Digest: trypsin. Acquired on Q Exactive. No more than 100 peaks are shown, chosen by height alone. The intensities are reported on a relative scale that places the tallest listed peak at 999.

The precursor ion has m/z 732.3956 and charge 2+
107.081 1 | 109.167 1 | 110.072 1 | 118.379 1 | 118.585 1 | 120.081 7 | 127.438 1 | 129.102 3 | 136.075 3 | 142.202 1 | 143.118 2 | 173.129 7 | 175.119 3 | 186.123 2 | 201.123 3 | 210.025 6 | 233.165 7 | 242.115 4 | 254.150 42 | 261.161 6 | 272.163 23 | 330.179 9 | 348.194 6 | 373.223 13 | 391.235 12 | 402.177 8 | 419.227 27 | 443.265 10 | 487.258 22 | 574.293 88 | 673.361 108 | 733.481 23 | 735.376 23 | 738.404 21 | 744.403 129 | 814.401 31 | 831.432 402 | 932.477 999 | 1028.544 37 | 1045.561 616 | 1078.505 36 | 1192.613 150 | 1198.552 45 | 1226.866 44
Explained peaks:
175.12: y_1 +R
373.22: y_3 +TP
487.26: y_4 +N
574.29: y_5 +S
673.36: y_6 +V
744.40: y_7 +A
831.43: y_8 +S
932.48: y_9 +T
1045.56: y_10 +L
272.16: b_3 +ASL
419.23: b_4 +F
1192.61: b_12
814.40: y_8-17
1028.54: y_10-17
254.15: b_3-18
391.24: a_4
173.13: internal-SL-28
201.12: internal-SL
233.17: internal-LF-28
261.16: internal-LF
120.08: imm(F)
Candidates: {"ASLFLTSAVSNTPR": "99%"}
PTMs: none
Elemental formula: C64H106N18O21
Theoretical neutral mass: 1462.7780 Da
Intensity explained: 92%
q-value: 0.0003
Residues whose order the peaks leave open: A1-L3